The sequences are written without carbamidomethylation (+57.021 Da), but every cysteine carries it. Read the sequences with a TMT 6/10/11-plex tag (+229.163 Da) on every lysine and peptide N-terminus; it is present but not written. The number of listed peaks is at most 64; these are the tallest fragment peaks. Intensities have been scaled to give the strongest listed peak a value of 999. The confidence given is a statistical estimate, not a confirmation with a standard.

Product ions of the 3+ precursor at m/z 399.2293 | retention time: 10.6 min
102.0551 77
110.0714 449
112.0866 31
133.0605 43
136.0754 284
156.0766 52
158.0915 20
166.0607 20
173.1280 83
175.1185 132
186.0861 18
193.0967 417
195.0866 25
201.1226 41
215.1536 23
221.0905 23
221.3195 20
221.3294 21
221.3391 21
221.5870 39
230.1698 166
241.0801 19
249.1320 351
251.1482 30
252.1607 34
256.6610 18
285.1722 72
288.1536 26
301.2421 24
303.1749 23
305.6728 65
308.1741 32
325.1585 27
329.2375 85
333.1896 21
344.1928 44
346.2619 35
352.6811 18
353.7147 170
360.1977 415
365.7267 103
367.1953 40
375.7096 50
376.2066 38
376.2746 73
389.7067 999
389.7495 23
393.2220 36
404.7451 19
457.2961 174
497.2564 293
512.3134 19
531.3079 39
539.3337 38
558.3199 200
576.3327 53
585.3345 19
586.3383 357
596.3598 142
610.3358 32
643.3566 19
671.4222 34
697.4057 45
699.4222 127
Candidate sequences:
1. VQELHGQR	99%
Precursor error: -1.0 ppm; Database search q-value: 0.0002
Peak labels: 175.1185 = y1; 303.1749 = y2; 360.1977 = y3; 497.2564 = y4; 249.1320 = y4²⁺; 610.3358 = y5; 305.6728 = y5²⁺; 329.2375 = b1; 457.2961 = b2; 586.3383 = b3; 699.4222 = b4; 158.0915 = y1-NH3; 301.2421 = a1; 671.4222 = a4; 393.2220 = p-H2O³⁺; 102.0551 = E immonium; 110.0714 = H immonium; 112.0866 = R-NH3 immonium; 230.1698 = whole tag

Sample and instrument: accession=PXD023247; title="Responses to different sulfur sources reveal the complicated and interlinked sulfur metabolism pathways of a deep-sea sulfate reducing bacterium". The sample originates from Oceanidesulfovibrio marinus. Experimental condition: run type: fraction series; strain: CS1; material: cells. enzyme=trypsin. Fragmentation: HCD; instrument: Q Exactive Plus.